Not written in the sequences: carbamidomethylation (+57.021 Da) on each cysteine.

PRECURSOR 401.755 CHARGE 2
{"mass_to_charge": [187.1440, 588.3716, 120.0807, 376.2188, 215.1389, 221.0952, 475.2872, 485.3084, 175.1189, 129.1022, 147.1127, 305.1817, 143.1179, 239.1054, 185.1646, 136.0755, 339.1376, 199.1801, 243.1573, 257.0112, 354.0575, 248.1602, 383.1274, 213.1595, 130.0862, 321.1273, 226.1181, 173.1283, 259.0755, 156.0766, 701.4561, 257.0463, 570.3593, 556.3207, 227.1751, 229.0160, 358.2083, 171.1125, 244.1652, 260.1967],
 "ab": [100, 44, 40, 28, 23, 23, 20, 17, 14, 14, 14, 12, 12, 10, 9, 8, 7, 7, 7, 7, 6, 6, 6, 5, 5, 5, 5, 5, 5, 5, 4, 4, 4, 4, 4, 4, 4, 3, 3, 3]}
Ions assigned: y1 +K 147.1127, y2 +T 248.1602, y4 +NI 475.2872, y5 +L 588.3716, y6 +L 701.4561, b2 +TL 215.1389, y1-H2O 129.1022, y1-NH3 130.0862, y5-H2O 570.3593, a2 187.1440, internal LL-CO 199.1801, internal LL 227.1751
Candidate sequences:
- TLLNITK (possible)
- TLLSQLK (unlikely)
- TILLNTK (unlikely)
Different peptides fit this precursor.
Observed mass: 801.495 Da

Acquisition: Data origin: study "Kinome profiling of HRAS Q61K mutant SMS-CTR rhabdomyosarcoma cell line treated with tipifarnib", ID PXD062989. Source organism: Homo sapiens. Experimental condition: strain: SMS-CTR; material: rhabdomyosarcoma cell line; genotype: HRAS Q61K mutant; extract: multiplexed kinase inhibitor bead enrichment. enzyme=trypsin. These are HCD spectra acquired on Q Exactive HF.